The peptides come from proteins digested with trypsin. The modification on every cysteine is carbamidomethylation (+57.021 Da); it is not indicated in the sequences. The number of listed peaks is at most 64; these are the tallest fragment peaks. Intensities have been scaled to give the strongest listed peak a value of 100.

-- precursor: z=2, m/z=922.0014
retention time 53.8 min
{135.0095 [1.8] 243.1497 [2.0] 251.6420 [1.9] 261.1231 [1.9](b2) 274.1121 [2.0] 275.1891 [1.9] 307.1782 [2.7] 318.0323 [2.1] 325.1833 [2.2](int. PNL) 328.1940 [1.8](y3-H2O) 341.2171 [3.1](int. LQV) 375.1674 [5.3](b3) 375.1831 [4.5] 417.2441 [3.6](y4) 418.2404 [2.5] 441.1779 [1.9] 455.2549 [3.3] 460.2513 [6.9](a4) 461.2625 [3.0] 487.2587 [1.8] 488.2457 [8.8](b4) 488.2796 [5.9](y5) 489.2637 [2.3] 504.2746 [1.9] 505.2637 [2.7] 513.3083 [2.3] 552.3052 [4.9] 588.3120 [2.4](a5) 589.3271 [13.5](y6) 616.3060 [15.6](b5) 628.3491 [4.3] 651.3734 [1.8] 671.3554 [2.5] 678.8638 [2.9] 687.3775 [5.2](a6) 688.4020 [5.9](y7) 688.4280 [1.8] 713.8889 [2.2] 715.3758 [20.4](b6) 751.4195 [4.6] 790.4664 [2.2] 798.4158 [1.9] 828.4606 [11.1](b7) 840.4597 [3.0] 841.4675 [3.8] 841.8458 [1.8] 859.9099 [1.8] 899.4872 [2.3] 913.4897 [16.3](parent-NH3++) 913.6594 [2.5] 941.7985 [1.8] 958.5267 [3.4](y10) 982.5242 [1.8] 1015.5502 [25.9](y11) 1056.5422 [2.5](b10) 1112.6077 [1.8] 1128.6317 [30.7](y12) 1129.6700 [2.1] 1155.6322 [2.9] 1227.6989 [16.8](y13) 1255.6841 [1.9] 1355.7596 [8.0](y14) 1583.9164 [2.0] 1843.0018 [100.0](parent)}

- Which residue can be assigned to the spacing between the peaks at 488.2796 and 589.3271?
  The match is threonine (T): gap 101.0475, residue mass 101.0477.

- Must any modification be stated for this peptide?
  No, none.

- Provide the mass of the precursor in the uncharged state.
  In daltons, 1841.988, from (m/z − 1.00728) × 2.

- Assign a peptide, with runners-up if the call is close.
  YPNLQVIGGNVVTAAQAK (prob. 0.99)

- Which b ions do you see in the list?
  b2, b3, b4, b5, b6, b7 and b10.

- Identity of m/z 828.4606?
  It is b7 at m/z 828.4606: the first 7 residues (YPNLQVI), charge 1+.

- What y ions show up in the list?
  y4, y5, y6, y7, y10, y11, y12, y13 and y14.

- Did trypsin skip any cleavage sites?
  The peptide contains none.